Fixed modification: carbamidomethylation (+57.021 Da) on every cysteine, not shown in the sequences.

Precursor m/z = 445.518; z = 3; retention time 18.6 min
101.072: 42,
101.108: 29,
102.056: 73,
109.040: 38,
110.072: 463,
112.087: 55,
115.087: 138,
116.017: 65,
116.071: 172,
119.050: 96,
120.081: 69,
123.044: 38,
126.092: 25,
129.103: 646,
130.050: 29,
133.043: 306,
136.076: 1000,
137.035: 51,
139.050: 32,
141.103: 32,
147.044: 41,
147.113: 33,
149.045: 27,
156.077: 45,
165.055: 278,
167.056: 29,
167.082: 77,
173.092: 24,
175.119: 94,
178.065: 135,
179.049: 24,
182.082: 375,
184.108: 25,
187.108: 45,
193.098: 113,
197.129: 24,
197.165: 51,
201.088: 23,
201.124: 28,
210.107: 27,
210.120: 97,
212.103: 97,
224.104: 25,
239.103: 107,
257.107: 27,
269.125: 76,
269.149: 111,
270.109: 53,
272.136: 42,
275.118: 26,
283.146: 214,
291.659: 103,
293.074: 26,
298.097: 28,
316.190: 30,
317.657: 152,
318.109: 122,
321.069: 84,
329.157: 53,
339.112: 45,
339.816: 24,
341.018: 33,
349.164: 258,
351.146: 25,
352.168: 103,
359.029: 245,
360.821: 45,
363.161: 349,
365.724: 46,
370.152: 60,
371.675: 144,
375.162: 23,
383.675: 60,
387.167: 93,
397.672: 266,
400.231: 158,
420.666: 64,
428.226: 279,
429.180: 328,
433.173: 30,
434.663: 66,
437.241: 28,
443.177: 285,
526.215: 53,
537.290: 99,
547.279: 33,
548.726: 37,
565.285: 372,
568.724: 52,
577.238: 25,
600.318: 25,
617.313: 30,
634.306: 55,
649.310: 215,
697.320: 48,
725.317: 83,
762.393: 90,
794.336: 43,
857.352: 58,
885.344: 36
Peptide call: RDGVHCCPNGY, 99%
Formula: C53H79N19O18S2
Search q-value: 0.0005
Measured neutral mass: 1333.532 Da
Specificity: one end was not made by the enzyme
Order not fixed by the main ion series: R1-D2, P8-N9
Assigned peaks: 110.07 Imm-H | 112.09 Imm-R-NH3 | 133.04 Imm-C(cam) | 136.08 Imm-Y | 156.08 b3-H2O²⁺ | 182.08 y1 | 239.10 y2 | 269.13 int(PNG) | 272.14 b2 | 283.15 b5²⁺ | 329.16 b3 | 363.16 b6²⁺ | 400.23 a4 | 428.23 b4 | 433.17 y4-NH3 | 434.66 b7-NH3²⁺ | 443.18 b7²⁺ | 537.29 a5 | 547.28 b5-H2O | 548.73 b9²⁺ | 565.29 b5 | 568.72 b10-NH3²⁺ | 577.24 b10²⁺ | 697.32 a6 | 725.32 b6 | 857.35 a7 | 885.34 b7

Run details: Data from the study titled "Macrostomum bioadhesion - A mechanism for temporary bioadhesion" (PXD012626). In terms of species, the sample is from Macrostomum lignano. Experimental condition: strain: DV1; material: tail tissue; extract: deglycosylated. Proteolysis was carried out with Lys-N. MS/MS on Q Exactive, fragmentation by HCD.